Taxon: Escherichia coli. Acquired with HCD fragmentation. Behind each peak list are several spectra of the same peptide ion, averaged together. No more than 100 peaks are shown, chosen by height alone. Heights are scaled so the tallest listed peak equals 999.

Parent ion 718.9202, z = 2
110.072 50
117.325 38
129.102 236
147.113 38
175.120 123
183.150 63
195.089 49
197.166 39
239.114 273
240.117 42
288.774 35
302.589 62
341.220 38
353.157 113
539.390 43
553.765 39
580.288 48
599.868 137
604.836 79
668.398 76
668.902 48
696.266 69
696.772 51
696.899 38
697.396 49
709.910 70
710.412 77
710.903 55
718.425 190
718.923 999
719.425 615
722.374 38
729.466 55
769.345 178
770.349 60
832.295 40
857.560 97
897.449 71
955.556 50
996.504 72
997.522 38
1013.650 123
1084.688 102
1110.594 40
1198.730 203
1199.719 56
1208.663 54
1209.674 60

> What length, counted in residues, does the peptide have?
Residue count: 13.

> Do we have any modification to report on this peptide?
No modification to report.

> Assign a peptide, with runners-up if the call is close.
* THNAGVKEVVVKR (0.99)

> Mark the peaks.
175.120 y1, 729.466 y6, 857.560 y7, 1013.650 y9, 1084.688 y10, 1198.730 y11, 599.868 y11 2+, 668.398 y12 2+, 239.114 b2, 353.157 b3, 580.288 b6, 709.910 precursor-H2O 2+, 710.412 precursor-NH3 2+, 718.923 precursor 2+, 110.072 imm. H, 240.117 b2 13C, 668.902 y12 2+ 13C, 710.903 precursor-NH3 2+ 13C, 719.425 precursor 2+ 13C, 1199.719 y11 13C

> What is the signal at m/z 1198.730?
What appears at m/z 1198.730 is y11, namely the last 11 residues (NAGVKEVVVKR), charge 1+.

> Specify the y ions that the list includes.
y1, y6, y7, y9, y10, y11 and y12.